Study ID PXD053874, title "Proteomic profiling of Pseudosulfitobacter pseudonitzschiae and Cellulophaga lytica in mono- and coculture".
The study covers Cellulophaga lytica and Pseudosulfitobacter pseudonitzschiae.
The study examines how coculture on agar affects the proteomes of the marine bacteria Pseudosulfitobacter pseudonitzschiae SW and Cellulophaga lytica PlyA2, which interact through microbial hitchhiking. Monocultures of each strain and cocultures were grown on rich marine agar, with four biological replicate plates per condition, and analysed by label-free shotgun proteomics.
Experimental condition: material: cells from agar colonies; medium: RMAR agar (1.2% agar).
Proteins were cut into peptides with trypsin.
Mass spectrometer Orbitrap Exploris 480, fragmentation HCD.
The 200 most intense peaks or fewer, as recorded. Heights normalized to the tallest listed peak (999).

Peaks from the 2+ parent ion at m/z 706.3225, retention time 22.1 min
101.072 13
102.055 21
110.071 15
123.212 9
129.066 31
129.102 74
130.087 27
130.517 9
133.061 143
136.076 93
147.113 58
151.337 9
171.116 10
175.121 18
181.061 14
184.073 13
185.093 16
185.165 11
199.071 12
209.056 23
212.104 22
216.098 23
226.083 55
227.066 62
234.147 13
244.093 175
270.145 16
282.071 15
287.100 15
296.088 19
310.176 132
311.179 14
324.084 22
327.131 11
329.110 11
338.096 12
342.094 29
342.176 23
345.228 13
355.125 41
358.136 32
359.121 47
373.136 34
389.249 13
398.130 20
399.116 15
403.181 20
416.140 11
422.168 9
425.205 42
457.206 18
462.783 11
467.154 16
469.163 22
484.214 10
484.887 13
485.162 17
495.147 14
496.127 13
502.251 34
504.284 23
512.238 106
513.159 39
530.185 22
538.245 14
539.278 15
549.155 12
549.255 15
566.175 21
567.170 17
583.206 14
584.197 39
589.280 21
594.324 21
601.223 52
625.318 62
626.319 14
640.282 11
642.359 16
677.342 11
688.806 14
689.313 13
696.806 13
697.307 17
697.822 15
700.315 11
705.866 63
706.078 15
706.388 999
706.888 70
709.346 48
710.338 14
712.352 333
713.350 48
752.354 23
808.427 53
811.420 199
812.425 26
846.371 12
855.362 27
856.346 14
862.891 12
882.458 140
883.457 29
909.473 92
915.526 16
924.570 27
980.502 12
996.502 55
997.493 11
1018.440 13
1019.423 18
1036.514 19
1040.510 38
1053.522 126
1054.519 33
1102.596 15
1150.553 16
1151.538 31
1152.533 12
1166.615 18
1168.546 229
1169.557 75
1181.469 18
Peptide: DQDGNAVSLSDYK
Estimated confidence: 0.99
PTMs: none
Calculated monoisotopic mass: 1410.6263 Da
Precursor error: +2.9 ppm
Intensity explained: 49%
Cleavages seen: 11 of 12
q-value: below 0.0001
Protein: thioredoxin-dependent peroxiredoxin (Celly_2734, F0RAI8)
Protein positions: 17-29
Species: Cellulophaga lytica
Observed mass: 1410.630 Da
Order not fixed by the main ion series: D1-Q2
Peak labels: 712.352: y6+, 1168.546: y11+, 811.420: y7+, 244.093: b2+, 882.458: y8+, 310.176: y2+, 1053.522: y10+, 512.238: y4+, 136.076: Imm-Y, 1169.557: y11+ 13C, 129.102: y1-H2O+, 625.318: y5+, 227.066: b2-NH3+, 147.113: y1+, 226.083: b2-H2O+, 996.502: y9+, 601.223: b6+, 713.350: y6+ 13C, 359.121: b3+, 425.205: y3+, 584.197: b6-NH3+, 513.159: b5-NH3+, 1054.519: y10+ 13C, 358.136: int DGNA, 342.094: b3-NH3+, 883.457: y8+ 13C, 130.087: y1-NH3+, 812.425: y7+ 13C, 342.176: int GNAV, 216.098: a2+, 530.185: b5+, 398.130: b4-H2O+, 403.181: int SLSD, 287.100: int DGN, 399.116: b4-NH3+, 311.179: y2+ 13C, 626.319: y5+ 13C, 583.206: b6-H2O+, 101.072: Imm-Q, 416.140: b4+